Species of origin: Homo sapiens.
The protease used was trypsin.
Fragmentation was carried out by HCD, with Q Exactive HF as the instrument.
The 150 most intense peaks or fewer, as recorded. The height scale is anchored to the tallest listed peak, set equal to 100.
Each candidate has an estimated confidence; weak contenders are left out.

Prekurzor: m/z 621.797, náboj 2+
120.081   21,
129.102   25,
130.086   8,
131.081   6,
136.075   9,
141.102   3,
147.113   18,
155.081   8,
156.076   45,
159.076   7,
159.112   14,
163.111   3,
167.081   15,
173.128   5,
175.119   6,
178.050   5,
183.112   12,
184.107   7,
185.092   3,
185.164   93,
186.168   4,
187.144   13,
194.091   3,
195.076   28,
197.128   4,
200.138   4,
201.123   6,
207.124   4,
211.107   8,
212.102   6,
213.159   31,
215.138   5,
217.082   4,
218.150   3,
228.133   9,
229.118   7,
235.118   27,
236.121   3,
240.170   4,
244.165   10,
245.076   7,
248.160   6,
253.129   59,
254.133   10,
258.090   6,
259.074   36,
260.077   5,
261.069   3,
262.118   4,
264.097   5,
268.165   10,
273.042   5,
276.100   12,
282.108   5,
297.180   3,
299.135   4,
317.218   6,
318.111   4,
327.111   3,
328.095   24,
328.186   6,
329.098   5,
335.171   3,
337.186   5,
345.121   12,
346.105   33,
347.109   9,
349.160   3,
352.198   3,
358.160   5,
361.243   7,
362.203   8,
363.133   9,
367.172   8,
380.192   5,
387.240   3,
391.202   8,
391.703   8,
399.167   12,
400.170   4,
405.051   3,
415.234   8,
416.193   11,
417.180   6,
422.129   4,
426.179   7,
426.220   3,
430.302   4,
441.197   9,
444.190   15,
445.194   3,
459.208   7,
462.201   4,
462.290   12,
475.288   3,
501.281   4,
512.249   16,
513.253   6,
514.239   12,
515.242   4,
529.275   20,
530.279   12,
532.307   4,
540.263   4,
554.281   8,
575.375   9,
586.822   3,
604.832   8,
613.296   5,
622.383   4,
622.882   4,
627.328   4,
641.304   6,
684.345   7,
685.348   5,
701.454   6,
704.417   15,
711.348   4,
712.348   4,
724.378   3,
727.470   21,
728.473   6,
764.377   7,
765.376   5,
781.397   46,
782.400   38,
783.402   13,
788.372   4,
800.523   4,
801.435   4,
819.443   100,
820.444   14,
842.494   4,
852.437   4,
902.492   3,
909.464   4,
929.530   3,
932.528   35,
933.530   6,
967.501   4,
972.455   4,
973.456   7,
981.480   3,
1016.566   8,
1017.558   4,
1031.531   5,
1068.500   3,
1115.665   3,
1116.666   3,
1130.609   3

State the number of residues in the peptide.
A total of 11 residues.

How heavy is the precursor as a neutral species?
Multiplying (m/z − 1.00728) by 2 gives a neutral mass of 1241.579 Da.

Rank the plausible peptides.
QM[Oxidation]SVPGIFNPH - firm

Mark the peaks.
156.076: y1 | 253.129: y2 | 367.172: y3 | 514.239: y4 | 627.328: y5 | 684.345: y6 | 781.397: y7 | 391.202: y7(2+) | 967.501: y9 | 276.100: b2 | 363.133: b3 | 462.201: b4 | 235.118: y2-H2O | 349.160: y3-H2O | 764.377: y7-NH3 | 212.102: b2-CH4SO | 258.090: b2-H2O | 259.074: b2-NH3 | 299.135: b3-CH4SO | 345.121: b3-H2O | 346.105: b3-NH3 | 444.190: b4-H2O | 711.348: b7-H2O | 972.455: b9-H2O | 268.165: internal PGI | 415.234: internal PGIF | 529.275: internal PGIFN | 120.081: Imm-F | 236.121: y2-H2O 13C | 254.133: y2 13C | 260.077: b2-NH3 13C | 347.109: b3-NH3 13C | 391.703: y7(2+) 13C | 445.194: b4-H2O 13C | 515.242: y4 13C | 530.279: internal PGIFN 13C | 685.348: y6 13C | 765.376: y7-NH3 13C | 782.400: y7 13C | 783.402: y7 13C2

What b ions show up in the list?
b2, b3 and b4.

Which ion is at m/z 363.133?
For m/z 363.133, the assignment is b3: the first 3 residues (QMS), charge 1+.

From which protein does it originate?
Exportin-1 (XPO1, O14980), residues 1053 to 1063.